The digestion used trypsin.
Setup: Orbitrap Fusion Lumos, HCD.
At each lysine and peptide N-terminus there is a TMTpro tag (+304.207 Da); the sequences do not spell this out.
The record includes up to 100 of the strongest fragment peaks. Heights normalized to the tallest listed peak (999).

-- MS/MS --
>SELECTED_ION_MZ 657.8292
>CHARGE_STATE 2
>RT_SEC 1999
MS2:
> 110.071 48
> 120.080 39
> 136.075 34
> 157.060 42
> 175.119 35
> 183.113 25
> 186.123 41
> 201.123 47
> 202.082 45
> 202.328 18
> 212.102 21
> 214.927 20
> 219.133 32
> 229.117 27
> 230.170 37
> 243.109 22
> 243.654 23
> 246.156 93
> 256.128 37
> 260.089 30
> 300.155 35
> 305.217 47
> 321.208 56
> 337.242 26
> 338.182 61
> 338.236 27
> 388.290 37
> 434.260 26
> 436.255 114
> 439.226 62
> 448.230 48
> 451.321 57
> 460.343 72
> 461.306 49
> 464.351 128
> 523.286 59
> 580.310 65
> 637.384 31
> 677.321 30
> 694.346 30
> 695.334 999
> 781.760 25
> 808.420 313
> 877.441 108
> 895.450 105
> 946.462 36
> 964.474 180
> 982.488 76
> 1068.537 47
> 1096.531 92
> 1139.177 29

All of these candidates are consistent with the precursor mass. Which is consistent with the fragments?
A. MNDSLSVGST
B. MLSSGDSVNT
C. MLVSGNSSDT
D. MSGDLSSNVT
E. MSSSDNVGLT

D (MSGDLSSNVT). Matched b and y ions stand at 1 for A, 3 for B, 1 for C, 9 for D and 2 for E.

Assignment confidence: 0.99
Assignments: y2-H2O (201.12) | internal SN (202.08) | y2 (219.13) | internal DL (229.12) | internal SGD (260.09) | intact tag (305.22) | b1 (436.26) | b2 (523.29) | b3 (580.31) | b4-H2O (677.32) | b4 (695.33) | b5 (808.42) | b6-H2O (877.44) | b6 (895.45) | b7-H2O (964.47) | b7 (982.49) | a8 (1068.54) | b8 (1096.53)